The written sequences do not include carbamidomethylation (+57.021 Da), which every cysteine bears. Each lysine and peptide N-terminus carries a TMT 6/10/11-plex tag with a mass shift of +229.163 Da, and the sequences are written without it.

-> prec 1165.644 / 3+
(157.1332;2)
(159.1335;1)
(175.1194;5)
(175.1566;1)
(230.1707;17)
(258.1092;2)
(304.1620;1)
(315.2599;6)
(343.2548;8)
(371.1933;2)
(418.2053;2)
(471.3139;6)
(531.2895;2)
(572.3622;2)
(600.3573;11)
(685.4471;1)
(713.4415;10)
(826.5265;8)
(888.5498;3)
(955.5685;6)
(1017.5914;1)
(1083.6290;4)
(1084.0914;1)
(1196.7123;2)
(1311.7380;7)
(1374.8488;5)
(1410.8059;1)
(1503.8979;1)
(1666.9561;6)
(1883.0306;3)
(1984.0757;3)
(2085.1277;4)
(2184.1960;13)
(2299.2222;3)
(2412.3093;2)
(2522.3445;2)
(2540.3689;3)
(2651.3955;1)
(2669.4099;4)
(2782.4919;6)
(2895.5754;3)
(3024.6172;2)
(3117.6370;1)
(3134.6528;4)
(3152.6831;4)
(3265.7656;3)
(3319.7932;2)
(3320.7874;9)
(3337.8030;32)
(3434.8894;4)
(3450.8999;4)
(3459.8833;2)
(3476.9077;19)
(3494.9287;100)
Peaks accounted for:
| m/z | ion |
|---|---|
| 175.1194 | y1 |
| 230.1707 | tag ion |
| 258.1092 | int. QE |
| 304.1620 | y2 |
| 315.2599 | a1 |
| 343.2548 | b1 |
| 371.1933 | int. QEI |
| 418.2053 | y3 |
| 471.3139 | b2 |
| 531.2895 | y4 |
| 572.3622 | a3 |
| 600.3573 | b3 |
| 685.4471 | a4 |
| 713.4415 | b4 |
| 826.5265 | b5 |
| 888.5498 | y5 |
| 955.5685 | b6 |
| 1017.5914 | y6 |
| 1083.6290 | b7 |
| 1084.0914 | y14-NH3^2 |
| 1196.7123 | b8 |
| 1311.7380 | b9 |
| 1374.8488 | y7 |
| 1410.8059 | b10 |
| 1503.8979 | y8 |
| 1666.9561 | y9 |
| 1883.0306 | y11 |
| 1984.0757 | y12 |
| 2085.1277 | y13 |
| 2184.1960 | y14 |
| 2299.2222 | y15 |
| 2412.3093 | y16 |
| 2522.3445 | y17-H2O |
| 2540.3689 | y17 |
| 2651.3955 | y18-H2O |
| 2669.4099 | y18 |
| 2782.4919 | y19 |
| 2895.5754 | y20 |
| 3024.6172 | y21 |
| 3134.6528 | y22-H2O |
| 3152.6831 | y22 |
| 3320.7874 | b22 |
| 3494.9287 | p |
Suggested sequence: IQEIIEQLDVTTSEYEKEKLNER
Match probability: 99%
Not ruled out: none
Mods: only the fixed ones
Formula: C145[13C]12H259N34[15N]3O51
Monoisotopic mass: 3493.9124 Da
Explained intensity: 80%
From protein: 60 kDa heat shock protein, mitochondrial (HSPD1, P10809)
Protein's organism: Homo sapiens
Precursor neutral mass: 3493.910 Da
Residues whose order the peaks leave open: S13-E14

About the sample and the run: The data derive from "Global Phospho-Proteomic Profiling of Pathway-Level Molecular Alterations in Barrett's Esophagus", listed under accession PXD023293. The sample originates from Homo sapiens. Conditions of this sample: material: esophageal biopsy; multiplexed: Barrett's esophagus, paired adjacent normal and non-Barrett's control biopsies. Cleaved with trypsin. Instrument of acquisition: Q Exactive HF-X. Processing: isotope clusters collapsed and converted to charge 1; other peaks left as measured.